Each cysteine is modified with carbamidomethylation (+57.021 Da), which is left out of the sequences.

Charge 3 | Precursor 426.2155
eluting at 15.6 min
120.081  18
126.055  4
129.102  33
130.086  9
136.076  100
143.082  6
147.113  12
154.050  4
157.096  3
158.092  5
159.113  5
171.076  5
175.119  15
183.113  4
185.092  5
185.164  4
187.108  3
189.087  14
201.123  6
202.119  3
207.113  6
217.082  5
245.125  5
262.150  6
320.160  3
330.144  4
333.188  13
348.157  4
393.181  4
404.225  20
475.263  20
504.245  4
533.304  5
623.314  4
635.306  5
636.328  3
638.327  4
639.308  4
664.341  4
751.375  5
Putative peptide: YKPSYYAAASR [0.99]
PTMs: none
Theoretical neutral mass: 1275.6248 Da
Error: -0.1 ppm
Intensity explained: 58%
Cleavages seen: 6 of 10
Residues whose order the peaks leave open: Y1-Y5
What each peak is:
mz,ion
136.076,imm Y
143.082,internal AA
157.096,internal PS-CO
158.092,y1-NH3+
175.119,y1+
185.092,internal PS
245.125,y2-NH3+
262.150,y2+
320.160,b5++
330.144,internal PSY-H2O
333.188,y3+
348.157,internal PSY
393.181,b6-NH3++
404.225,y4+
475.263,y5+
638.327,y6+
639.308,b5+

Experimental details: The digesting enzyme was trypsin. The fragmentation method was HCD, and the measurements were made on Q Exactive HF.